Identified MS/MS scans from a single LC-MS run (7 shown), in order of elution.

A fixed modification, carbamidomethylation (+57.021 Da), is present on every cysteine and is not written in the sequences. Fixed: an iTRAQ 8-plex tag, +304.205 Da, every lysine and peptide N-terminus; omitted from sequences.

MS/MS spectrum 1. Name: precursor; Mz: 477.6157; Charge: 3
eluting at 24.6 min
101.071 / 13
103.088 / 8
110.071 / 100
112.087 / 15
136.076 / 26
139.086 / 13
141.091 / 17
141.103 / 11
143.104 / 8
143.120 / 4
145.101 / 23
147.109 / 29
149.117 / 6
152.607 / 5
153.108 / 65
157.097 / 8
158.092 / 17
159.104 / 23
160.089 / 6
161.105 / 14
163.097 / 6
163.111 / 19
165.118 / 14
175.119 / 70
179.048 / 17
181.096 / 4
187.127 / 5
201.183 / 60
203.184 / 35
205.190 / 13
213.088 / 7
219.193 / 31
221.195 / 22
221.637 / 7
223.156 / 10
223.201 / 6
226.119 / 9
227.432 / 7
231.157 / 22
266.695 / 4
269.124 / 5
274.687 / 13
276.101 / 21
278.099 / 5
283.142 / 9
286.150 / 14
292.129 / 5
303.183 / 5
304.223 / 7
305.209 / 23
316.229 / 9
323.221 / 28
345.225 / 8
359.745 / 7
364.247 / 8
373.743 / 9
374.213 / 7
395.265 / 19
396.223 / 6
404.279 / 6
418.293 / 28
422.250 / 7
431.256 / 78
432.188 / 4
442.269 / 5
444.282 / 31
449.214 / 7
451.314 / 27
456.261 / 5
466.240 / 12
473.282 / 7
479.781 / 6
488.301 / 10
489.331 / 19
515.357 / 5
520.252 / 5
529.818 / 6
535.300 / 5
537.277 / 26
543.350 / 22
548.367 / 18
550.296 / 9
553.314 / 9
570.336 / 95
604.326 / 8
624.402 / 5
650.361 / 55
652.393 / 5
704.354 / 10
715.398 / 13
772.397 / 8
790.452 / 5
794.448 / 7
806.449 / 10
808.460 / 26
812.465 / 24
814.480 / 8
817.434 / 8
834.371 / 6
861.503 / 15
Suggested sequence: RVVSDPQGIR (confidence 99%)
Calculated mass: 1429.8308 Da
Identified fragments: [(570.336, "y5"), (431.256, "b5^2"), (175.119, "y1"), (305.209, "whole tag"), (231.157, "b1^2"), (543.350, "b2-NH3"), (158.092, "y1-NH3"), (861.503, "b5"), (112.087, "immonium R-NH3"), (101.071, "immonium Q"), (553.314, "y5-NH3"), (373.743, "b4^2"), (345.225, "y3"), (772.397, "y7"), (422.250, "b5-H2O^2"), (473.282, "y4"), (396.223, "int PQGI"), (479.781, "b6^2"), (456.261, "y4-NH3"), (535.300, "b7-NH3^2")]

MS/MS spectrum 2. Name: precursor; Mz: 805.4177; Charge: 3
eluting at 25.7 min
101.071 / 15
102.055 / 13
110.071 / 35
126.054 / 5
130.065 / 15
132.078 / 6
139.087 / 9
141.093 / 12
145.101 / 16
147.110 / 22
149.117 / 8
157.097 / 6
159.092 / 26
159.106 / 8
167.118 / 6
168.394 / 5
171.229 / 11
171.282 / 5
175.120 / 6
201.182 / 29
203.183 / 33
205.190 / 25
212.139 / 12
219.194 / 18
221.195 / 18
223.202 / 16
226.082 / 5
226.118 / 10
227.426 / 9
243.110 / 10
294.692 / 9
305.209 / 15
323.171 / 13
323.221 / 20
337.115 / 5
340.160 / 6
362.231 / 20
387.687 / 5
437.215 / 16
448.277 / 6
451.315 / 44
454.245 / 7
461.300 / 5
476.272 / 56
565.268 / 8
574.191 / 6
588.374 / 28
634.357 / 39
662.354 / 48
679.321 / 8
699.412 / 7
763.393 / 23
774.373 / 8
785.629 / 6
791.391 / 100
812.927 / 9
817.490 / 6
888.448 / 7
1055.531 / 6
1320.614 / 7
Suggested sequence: GNWEPPQNQNQTQHK (confidence 99%)
Calculated mass: 2413.2348 Da
Identified fragments: [(791.391, "b4"), (476.272, "b2"), (662.354, "b3"), (451.315, "y1"), (634.357, "a3"), (110.071, "immonium H"), (588.374, "y2"), (159.092, "immonium W"), (362.231, "b1"), (437.215, "int PPQN"), (101.071, "immonium Q"), (305.209, "whole tag"), (323.171, "int PPQ"), (102.055, "immonium E"), (226.118, "int PQ"), (294.692, "y2^2"), (774.373, "b4-NH3"), (565.268, "int PPQNQ"), (699.412, "y3-NH3"), (888.448, "b5"), (817.490, "y4"), (448.277, "a2"), (340.160, "int PQN")]

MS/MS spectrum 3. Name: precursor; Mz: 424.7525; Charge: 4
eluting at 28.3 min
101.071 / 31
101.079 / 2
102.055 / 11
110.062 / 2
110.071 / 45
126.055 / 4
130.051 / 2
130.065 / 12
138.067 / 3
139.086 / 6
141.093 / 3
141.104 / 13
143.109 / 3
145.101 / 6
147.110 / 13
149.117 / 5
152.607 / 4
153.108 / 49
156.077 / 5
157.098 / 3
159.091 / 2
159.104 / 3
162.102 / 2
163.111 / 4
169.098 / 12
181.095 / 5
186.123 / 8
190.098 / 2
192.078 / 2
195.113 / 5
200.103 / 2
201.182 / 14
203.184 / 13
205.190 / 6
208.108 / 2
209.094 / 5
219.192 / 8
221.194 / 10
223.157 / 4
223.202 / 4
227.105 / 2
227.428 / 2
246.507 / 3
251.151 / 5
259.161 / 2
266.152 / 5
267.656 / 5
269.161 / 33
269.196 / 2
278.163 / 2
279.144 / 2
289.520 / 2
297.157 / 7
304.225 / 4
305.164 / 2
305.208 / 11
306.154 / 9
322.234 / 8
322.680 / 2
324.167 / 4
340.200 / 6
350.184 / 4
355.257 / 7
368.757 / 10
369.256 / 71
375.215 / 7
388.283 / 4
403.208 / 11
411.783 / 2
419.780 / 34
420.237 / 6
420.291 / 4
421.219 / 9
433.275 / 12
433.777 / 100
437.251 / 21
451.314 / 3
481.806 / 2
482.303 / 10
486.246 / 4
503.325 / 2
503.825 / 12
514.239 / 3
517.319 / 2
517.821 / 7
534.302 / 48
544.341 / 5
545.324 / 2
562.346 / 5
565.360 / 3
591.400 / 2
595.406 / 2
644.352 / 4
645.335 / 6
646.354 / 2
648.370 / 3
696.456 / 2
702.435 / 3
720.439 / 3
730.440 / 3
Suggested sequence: KEPAQPPAHL (confidence 99%)
Calculated mass: 1694.9929 Da
Identified fragments: [(433.777, "b2^2"), (369.256, "b1^2"), (534.302, "y5"), (110.071, "immonium H"), (269.161, "y2"), (101.071, "immonium Q"), (437.251, "y4"), (403.208, "int PPAH"), (102.055, "immonium E"), (482.303, "b3^2"), (306.154, "int PAH"), (517.821, "b4^2"), (297.157, "int PAQ"), (645.335, "y6-NH3"), (340.200, "y3"), (251.151, "y2-H2O"), (267.656, "y5^2")]

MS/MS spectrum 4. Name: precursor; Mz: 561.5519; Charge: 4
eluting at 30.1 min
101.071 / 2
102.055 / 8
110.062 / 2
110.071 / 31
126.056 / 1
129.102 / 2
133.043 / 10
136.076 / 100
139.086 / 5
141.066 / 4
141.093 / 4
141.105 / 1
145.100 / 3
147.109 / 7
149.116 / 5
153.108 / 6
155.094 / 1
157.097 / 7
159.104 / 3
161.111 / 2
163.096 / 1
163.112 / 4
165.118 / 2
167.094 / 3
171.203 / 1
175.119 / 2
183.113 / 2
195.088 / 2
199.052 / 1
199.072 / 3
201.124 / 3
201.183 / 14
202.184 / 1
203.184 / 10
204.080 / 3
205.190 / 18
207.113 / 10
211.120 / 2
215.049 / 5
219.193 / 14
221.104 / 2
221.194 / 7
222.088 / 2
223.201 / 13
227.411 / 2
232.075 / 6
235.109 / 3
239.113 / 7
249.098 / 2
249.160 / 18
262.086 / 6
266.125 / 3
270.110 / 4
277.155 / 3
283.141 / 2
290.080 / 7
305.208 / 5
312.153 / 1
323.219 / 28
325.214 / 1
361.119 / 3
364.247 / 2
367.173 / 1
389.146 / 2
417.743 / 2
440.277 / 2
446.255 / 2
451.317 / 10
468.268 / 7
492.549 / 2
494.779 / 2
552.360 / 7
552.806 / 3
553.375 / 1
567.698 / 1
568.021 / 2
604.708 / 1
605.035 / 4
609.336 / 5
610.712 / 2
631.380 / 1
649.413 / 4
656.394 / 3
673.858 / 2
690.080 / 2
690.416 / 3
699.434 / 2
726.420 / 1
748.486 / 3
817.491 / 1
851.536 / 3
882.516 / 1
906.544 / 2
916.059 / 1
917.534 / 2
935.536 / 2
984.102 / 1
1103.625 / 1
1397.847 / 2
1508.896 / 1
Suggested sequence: RLMETPANEM(+15.99)TPTK (confidence 90%)
Calculated mass: 2242.1911 Da
Identified fragments: [(451.317, "y1"), (102.055, "immonium E"), (468.268, "b5^2"), (552.360, "y2"), (609.336, "b8^2"), (649.413, "y3"), (417.743, "b4^2"), (673.858, "b9^2"), (935.536, "b5"), (917.534, "b5-H2O"), (325.214, "y3^2"), (1103.625, "b7")]

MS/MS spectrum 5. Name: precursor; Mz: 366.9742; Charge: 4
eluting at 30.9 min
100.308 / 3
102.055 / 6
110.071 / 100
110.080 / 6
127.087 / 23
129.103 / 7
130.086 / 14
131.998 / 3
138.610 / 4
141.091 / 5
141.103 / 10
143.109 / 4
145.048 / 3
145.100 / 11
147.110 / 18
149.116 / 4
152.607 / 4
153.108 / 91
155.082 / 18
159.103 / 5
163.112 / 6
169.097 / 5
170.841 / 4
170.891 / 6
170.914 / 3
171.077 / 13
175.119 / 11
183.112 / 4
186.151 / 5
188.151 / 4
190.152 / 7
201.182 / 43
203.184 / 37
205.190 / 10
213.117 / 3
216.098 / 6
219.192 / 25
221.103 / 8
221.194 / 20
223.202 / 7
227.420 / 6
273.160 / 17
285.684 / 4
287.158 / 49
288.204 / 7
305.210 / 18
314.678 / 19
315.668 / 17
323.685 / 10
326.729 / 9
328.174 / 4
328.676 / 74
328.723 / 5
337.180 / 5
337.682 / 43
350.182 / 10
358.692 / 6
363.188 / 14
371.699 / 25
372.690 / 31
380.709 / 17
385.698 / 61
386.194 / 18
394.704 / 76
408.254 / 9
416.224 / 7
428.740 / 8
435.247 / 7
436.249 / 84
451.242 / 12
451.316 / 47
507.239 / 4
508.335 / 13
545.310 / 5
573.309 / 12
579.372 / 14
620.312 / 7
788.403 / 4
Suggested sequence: MHTNLLK (confidence 95%)
Calculated mass: 1463.8744 Da
Identified fragments: [(110.071, "immonium H"), (436.249, "b1"), (394.704, "b4^2"), (328.676, "b3-H2O^2"), (385.698, "b4-H2O^2"), (287.158, "b2^2"), (451.316, "y1"), (337.682, "b3^2"), (386.194, "b4-NH3^2"), (305.210, "whole tag"), (573.309, "b2"), (451.242, "b5^2"), (408.254, "a1"), (216.098, "int TN"), (545.310, "a2"), (788.403, "b4")]

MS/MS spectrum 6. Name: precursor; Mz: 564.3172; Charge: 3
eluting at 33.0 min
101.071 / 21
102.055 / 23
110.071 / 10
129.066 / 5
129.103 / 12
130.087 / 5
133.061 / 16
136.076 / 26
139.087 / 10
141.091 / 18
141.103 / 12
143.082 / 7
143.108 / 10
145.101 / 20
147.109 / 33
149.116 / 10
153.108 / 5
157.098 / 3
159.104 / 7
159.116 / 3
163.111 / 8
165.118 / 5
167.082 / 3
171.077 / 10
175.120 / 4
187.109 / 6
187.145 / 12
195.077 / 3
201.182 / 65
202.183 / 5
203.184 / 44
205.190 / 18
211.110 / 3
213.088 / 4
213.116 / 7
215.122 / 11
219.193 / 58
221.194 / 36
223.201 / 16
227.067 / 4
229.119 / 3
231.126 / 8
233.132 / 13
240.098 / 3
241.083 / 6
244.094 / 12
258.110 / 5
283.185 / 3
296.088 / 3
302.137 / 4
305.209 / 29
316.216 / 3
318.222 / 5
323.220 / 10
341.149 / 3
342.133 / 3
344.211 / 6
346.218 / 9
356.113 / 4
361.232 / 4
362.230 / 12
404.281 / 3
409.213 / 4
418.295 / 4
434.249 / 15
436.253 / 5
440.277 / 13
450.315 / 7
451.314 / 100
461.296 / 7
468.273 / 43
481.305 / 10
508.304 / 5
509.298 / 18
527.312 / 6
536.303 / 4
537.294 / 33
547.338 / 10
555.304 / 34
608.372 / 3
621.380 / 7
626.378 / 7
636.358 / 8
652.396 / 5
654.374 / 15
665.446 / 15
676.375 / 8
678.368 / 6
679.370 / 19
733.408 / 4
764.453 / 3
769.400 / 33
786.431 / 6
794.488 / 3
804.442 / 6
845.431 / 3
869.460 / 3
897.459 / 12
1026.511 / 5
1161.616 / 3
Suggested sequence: YSVDQETLK (confidence 99%)
Calculated mass: 1689.9399 Da
Identified fragments: [(451.314, "y1"), (468.273, "b1"), (555.304, "b2"), (769.400, "b4"), (537.294, "b2-H2O"), (305.209, "whole tag"), (136.076, "immonium Y"), (102.055, "immonium E"), (101.071, "immonium Q"), (665.446, "y3"), (654.374, "b3"), (440.277, "a1"), (897.459, "b5"), (636.358, "b3-H2O"), (626.378, "a3"), (527.312, "a2"), (869.460, "a5"), (794.488, "y4")]

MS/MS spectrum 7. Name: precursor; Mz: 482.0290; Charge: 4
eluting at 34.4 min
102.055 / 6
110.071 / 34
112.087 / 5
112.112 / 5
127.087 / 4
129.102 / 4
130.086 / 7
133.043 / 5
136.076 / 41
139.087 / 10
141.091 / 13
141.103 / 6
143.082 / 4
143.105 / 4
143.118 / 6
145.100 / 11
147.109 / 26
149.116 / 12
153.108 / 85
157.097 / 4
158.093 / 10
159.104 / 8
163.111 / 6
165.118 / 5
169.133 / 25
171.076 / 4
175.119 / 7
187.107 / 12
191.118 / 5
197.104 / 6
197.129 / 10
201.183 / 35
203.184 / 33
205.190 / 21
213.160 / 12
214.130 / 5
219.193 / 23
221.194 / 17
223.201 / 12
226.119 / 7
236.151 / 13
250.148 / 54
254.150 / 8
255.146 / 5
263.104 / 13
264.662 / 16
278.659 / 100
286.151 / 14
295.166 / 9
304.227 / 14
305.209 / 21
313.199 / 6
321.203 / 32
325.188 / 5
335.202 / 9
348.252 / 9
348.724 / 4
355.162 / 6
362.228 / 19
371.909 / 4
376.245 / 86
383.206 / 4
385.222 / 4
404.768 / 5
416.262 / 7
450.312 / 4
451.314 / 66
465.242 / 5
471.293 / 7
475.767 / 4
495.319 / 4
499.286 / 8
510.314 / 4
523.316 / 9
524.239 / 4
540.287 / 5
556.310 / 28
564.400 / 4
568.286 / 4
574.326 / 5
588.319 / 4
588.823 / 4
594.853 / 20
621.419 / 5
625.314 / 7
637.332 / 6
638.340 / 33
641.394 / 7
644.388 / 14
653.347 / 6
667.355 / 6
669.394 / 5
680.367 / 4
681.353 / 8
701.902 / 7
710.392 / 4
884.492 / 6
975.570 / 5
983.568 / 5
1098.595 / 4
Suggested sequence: AFDVGRPQEGLK (confidence 99%)
Calculated mass: 1924.0992 Da
Identified fragments: [(376.245, "b1"), (451.314, "y1"), (638.340, "b3"), (305.209, "whole tag"), (594.853, "y8^2"), (644.388, "y9^2"), (523.316, "b2"), (348.252, "a1"), (681.353, "b10^2"), (701.902, "y10^2"), (102.055, "immonium E"), (112.087, "immonium R-NH3"), (975.570, "y6"), (621.419, "y3"), (495.319, "a2"), (564.400, "y2"), (588.823, "b8^2 iso1"), (475.767, "b6^2"), (588.319, "b8^2")]

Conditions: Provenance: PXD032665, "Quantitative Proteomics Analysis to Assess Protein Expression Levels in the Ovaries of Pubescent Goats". Species: Capra hircus. Conditions of this sample: strain: Anhui white goat; material: ovary; itraq mix: prepubertal and pubertal ovaries. The peptides come from proteins digested with trypsin. MS/MS acquired on Q Exactive HF.